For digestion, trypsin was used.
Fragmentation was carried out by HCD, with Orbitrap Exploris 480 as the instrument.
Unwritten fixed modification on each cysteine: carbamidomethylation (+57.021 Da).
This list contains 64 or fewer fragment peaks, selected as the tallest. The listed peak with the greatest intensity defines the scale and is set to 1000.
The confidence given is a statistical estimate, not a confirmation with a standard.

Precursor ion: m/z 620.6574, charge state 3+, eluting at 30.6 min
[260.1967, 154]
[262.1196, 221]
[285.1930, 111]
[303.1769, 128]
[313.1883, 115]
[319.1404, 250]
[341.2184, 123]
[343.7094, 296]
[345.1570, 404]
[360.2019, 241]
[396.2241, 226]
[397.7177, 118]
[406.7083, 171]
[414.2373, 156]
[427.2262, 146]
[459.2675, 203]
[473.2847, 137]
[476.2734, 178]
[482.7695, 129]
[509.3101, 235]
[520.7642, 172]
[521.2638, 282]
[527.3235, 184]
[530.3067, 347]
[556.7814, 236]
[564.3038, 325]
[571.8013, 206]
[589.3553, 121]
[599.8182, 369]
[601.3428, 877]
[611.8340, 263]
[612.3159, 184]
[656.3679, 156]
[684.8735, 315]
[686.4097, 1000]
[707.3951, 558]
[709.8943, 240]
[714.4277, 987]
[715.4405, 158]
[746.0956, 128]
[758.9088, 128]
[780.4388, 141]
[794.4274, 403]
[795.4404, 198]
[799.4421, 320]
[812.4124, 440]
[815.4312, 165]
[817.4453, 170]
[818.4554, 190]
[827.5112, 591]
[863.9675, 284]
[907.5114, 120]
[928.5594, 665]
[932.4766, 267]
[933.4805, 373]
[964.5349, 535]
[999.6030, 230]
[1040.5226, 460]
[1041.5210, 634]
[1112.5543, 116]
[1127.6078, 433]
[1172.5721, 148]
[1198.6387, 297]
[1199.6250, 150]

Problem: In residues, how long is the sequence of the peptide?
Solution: Peptide length = 18 residues.

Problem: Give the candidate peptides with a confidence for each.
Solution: MVNFGIAYGLSPHGLGAR
Confidence: confident

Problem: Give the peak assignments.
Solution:
- y(3), 303.1769
- int(NFG), 319.1404
- b(3), 345.1570
- y(8)²⁺, 397.7177
- y(5), 473.2847
- y(10)²⁺, 482.7695
- y(11)²⁺, 564.3038
- y(12)²⁺, 599.8182
- y(13)²⁺, 656.3679
- y(14)²⁺, 684.8735
- y(7), 707.3951
- y(8), 794.4274
- y(16)²⁺, 815.4312
- y(9), 907.5114
- y(10), 964.5349
- y(11), 1127.6078
- y(12), 1198.6387
Probably co-isolated: LGAATLLAAVGQR (2+, m/z 620.87): b(4) 313.1883, y(3) 360.2019, b(5) 414.2373, y(4) 459.2675, b(6) 527.3235, y(5) 530.3067, y(6) 601.3428, y(7) 714.4277, y(8) 827.5112, y(9) 928.5594